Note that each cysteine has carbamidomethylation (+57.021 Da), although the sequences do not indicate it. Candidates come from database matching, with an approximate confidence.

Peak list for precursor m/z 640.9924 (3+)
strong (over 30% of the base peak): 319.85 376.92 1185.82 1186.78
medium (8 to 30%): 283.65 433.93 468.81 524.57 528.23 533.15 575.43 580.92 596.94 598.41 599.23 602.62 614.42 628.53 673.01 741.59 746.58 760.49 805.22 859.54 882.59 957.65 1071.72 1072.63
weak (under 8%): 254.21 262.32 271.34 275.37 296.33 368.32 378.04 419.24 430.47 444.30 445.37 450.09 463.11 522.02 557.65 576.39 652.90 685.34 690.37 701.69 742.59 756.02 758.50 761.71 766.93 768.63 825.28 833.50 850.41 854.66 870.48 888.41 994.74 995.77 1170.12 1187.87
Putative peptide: RRPLN[Deamidated]NNSEIALSLS[Phospho]R (possible, 45%); alternatively RRPLNN[Deamidated]NSEIALS[Phospho]LSR (unlikely, 25%); alternatively RRPLN[Deamidated]NNSEIALS[Phospho]LSR (unlikely, 20%); alternatively RRPLNNN[Deamidated]SEIALS[Phospho]LSR (unlikely, 5%)
The doubt is over which residue is modified.
Protein: Serine/threonine-protein kinase Chk2 (CHEK2, O96017) | Organism: Homo sapiens
Peak identities for the first candidate:
m/z 319.85: b5++
m/z 376.92: b6++
m/z 433.93: b7++
m/z 1071.72: y10-H3PO4
m/z 628.53: y6-H3PO4
m/z 598.41: b10++
m/z 741.59: y7-H3PO4
m/z 1072.63: y10-H3PO4 M+1
m/z 805.22: y14++
m/z 957.65: y9-H3PO4
m/z 528.23: y9++
m/z 756.02: y14-H3PO4++
m/z 870.48: y8-H3PO4
m/z 444.30: y4-H3PO4
m/z 825.28: b15-H3PO4++
m/z 262.32: b4++
m/z 690.37: b12++

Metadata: This sample is of Homo sapiens origin. The sample: strain: HEK293T; material: anti-myc immunoprecipitate from cell lysate; treatment: untreated; medium: DMEM with 10% fetal bovine serum; extract: anti-myc immunoprecipitation. These spectra were measured on LTQ Orbitrap Elite. Low-resolution MS/MS; allow 0.5 m/z on fragment masses.